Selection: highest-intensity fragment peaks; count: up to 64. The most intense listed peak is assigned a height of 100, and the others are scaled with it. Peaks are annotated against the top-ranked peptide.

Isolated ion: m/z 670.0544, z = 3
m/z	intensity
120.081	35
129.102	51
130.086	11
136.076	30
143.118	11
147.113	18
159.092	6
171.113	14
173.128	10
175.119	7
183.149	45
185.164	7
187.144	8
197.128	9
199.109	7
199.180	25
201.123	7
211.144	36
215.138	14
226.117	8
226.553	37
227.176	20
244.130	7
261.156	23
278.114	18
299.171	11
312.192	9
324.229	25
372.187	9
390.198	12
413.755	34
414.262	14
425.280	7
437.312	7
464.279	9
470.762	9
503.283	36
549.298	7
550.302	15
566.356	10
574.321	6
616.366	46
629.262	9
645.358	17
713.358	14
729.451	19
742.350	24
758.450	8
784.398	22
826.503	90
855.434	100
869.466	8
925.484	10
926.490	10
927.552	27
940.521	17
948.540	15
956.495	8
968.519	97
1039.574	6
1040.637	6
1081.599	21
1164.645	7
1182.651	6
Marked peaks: 147.11 is y1 +K, 261.16 is y2 +N, 390.20 is y3 +E, 503.28 is y4 +L, 616.37 is y5 +I, 729.45 is y6 +I, 826.50 is y7 +P, 413.76 is y7(2+), 927.55 is y8 +T, 464.28 is y8(2+), 1040.64 is y9 +I, 227.18 is b2 +IL, 550.30 is b5 +GEH, 713.36 is b6 +Y, 784.40 is b7 +A, 855.43 is b8 +A, 968.52 is b9 +L, 1081.60 is b10 +I, 1182.65 is b11 +T, 129.10 is y1-H2O, 130.09 is y1-NH3, 244.13 is y2-NH3, 372.19 is y3-H2O, 1164.65 is b11-H2O, 199.18 is a2, 940.52 is a9, 143.12 is internal LG-CO, 171.11 is internal LG, 183.15 is internal PI-CO, 187.14 is internal IT-CO, 197.13 is internal IT-H2O, 199.11 is internal TP, 211.14 is internal PI, 215.14 is internal IT, 312.19 is internal ITP, 324.23 is internal PII, 437.31 is internal PIIL, 566.36 is internal PIILE, 136.08 is imm Y
Candidate sequences:
1. ILGEHYAALITPIILENK, 0.99
Molecular formula: C94H154N22O26; Bond coverage: 14 of 17; Protein's organism: Fervidobacterium pennivorans

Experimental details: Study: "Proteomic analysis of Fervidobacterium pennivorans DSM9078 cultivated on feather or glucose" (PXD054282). This one is from Fervidobacterium pennivorans DSM 9078. Proteolytic enzyme: trypsin. Run on Orbitrap Exploris 480.